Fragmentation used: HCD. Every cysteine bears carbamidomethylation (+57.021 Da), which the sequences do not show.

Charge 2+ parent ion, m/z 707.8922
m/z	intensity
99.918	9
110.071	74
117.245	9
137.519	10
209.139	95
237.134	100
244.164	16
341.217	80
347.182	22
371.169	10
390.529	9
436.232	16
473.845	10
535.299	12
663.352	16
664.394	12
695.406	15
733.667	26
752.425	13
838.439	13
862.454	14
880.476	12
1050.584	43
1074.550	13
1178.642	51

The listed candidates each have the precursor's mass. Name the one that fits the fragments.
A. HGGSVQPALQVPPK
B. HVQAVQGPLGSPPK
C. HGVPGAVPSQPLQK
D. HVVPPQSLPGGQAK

Option B. The number of matched b and y ions is 3 for A, 12 for B, 0 for C and 3 for D.

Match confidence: secure
Assigned peaks:
b2: 237.134
a2: 209.139
y3: 341.217
imm(H): 110.071
y12: 1178.642
y11: 1050.584
b3-H2O: 347.182
b6: 663.352
b4: 436.232
y2: 244.164
y7: 695.406
b11: 1074.550
y8: 752.425
b5: 535.299
y9: 880.476